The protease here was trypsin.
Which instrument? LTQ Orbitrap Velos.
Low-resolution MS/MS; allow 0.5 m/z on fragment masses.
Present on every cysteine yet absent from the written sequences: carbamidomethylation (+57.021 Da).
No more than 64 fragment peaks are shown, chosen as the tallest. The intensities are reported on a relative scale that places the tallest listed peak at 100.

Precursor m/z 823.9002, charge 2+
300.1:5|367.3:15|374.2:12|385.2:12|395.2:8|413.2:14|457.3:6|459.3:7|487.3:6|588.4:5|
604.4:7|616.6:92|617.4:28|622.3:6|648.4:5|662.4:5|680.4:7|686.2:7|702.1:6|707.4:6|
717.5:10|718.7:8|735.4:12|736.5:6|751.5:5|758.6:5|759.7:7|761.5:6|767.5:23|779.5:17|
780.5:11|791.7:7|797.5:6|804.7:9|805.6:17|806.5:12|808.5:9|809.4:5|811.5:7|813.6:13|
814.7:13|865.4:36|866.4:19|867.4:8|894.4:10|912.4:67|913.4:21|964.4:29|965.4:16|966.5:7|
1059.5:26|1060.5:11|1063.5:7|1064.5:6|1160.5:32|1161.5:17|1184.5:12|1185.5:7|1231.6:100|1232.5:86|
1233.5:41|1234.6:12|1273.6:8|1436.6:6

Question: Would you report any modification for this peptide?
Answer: No modifications to list.

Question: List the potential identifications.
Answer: LPYITFPEGSEEHK
Confidence in the match: confident
Not ruled out: none

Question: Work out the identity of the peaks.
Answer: 374.2 -> b3, 395.2 -> y3-18, 413.2 -> y3, 459.3 -> a4, 487.3 -> b4, 588.4 -> b5, 686.2 -> y6, 707.4 -> a6, 717.5 -> b6-18, 735.4 -> b6, 736.5 -> b6 iso1, 767.5 -> y13^2+, 797.5 -> y7-18, 894.4 -> y8-18, 912.4 -> y8, 913.4 -> y8 iso1, 1059.5 -> y9, 1060.5 -> y9 iso1, 1160.5 -> y10, 1161.5 -> y10 iso1, 1273.6 -> y11, 1436.6 -> y12